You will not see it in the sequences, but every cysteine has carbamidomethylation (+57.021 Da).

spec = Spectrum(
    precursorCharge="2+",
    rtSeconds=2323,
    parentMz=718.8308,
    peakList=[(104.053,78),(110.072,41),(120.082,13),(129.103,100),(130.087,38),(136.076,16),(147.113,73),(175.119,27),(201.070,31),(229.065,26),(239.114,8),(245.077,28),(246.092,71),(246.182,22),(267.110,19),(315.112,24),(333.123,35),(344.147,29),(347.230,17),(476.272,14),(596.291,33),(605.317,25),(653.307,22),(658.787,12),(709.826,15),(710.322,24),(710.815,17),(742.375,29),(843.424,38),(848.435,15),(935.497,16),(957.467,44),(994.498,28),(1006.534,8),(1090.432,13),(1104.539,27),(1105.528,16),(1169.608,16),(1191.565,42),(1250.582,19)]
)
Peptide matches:
1. MNSFNTHEETVK, 0.99
PTMs: none
Formula: C60H93N17O22S
Calculated mass: 1435.6402 Da
Species: Nematostella vectensis
Precursor neutral mass: 1435.647 Da
Residues whose order the peaks leave open: none
Ion assignments: 129.103 (y1-18) | 104.053 (immonium M) | 147.113 (y1) | 246.092 (b2) | 957.467 (y8) | 1191.565 (y10) | 110.072 (immonium H) | 130.087 (y1-17) | 843.424 (y7) | 333.123 (b3) | 596.291 (y10(2+)) | 742.375 (y6) | 1104.539 (y9) | 229.065 (b2-17) | 605.317 (y5) | 710.322 (precursor-17(2+)) | 315.112 (b3-18) | 653.307 (y11(2+)) | 246.182 (y2) | 267.110 (int(HE)) | 347.230 (y3) | 709.826 (precursor-18(2+)) | 476.272 (y4) | 120.082 (immonium F) | 1090.432 (b9) | 239.114 (int(TH))

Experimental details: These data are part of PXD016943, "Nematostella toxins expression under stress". Sampled organism(s): Nematostella vectensis. Conditions of this sample: material: whole polyps (3 females pooled); strain: North Carolina population; treatment: control (20 °C, normal conditions). The digestion used trypsin. The mass spectrometer used was Q Exactive, with HCD as the fragmentation method.